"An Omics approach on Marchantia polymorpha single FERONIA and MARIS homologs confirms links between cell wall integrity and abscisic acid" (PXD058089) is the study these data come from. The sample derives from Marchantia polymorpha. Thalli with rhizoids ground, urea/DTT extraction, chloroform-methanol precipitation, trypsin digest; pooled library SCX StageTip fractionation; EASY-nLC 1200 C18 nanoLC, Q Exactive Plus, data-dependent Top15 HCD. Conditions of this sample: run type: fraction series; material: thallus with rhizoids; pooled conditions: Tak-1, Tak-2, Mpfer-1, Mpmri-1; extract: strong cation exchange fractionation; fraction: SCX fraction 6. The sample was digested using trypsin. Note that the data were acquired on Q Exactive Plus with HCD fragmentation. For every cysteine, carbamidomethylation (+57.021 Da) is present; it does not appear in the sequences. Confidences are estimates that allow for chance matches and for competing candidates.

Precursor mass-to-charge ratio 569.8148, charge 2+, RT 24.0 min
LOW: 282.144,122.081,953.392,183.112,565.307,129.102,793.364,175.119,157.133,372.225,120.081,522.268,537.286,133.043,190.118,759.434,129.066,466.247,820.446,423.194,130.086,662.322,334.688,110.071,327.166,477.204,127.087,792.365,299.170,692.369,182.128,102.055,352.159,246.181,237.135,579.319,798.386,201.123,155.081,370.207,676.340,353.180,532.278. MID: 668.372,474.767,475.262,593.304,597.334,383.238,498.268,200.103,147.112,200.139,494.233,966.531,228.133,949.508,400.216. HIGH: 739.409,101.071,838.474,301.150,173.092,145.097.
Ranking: {"TAQVAAVDHVK": "almost certain"}
Formula: C49H83N15O16; Mass error: +0.7 ppm; Matched intensity: 77%; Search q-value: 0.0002; Neutral mass: 1137.615 Da; Order taken from the database: T1-A2
What each peak is: Imm-Q (101.071) | Imm-H (110.071) | y1-H2O (129.102) | y1-NH3 (130.086) | a2 (145.097) | y1 (147.112) | b2-H2O (155.081) | b2 (173.092) | int AQ (200.103) | int QV-CO (200.139) | int QV (228.133) | int HV (237.135) | y2 (246.181) | y5^2+ (299.170) | b3 (301.150) | y6^2+ (334.688) | int VDH (352.159) | y7^2+ (370.207) | a4 (372.225) | y3 (383.238) | b4 (400.216) | int AVDH (423.194) | y9-H2O^2+ (474.767) | y9-NH3^2+ (475.262) | y4 (498.268) | y5-H2O (579.319) | y5 (597.334) | y6 (668.372) | y7 (739.409) | y8 (838.474) | y9-NH3 (949.508) | y9 (966.531)